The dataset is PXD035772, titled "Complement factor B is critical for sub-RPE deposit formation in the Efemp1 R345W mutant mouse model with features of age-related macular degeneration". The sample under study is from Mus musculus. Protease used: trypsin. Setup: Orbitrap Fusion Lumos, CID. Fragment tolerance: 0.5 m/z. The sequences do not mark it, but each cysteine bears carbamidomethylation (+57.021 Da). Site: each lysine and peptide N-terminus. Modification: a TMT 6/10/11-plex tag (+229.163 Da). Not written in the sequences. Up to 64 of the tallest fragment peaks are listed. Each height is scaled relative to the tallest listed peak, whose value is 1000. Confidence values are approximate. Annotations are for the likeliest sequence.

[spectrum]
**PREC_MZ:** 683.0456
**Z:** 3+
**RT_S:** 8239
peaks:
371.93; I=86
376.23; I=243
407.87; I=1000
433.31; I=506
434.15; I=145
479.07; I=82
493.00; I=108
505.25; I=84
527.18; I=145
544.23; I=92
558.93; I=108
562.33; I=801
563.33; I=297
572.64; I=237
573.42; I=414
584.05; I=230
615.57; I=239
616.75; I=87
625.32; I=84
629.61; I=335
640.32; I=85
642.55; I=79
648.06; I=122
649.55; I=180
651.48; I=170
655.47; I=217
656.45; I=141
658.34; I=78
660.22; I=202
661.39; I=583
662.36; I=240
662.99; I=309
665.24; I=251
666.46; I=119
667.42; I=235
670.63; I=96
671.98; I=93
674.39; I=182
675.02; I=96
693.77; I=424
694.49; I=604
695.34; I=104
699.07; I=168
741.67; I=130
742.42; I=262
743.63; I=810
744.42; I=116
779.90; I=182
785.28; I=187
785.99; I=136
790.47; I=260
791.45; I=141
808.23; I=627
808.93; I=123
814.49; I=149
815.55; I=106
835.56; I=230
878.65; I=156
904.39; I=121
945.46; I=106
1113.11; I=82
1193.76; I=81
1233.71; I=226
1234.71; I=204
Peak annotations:
y1: 376.23
y2: 433.31
y3: 562.33
y4: 661.39
y5: 790.47
y9: 1233.71
y10^2: 675.02
b5: 814.49
b5^2: 407.87
b7^2: 493.00
b9^2: 629.61
b10^2: 693.77
b11^2: 743.63
b12^2: 808.23
y2 M+1: 434.15
y3 M+1: 563.33
y4 M+1: 662.36
y5 M+1: 791.45
y9 M+1: 1234.71
Peptide: REIADGLCLEVEGK
Match confidence: 99%
Mods: only the fixed ones
Precursor error: -1.7 ppm
Backbone bonds with an ion: 8 of 13
From protein: Translationally-controlled tumor protein (Tpt1, P63028)
Residues: 21-34
Taxon: Mus musculus
Termini: one end was not made by the enzyme
Order not shown by the fragments: R1-A4, G6-L7, C8-L9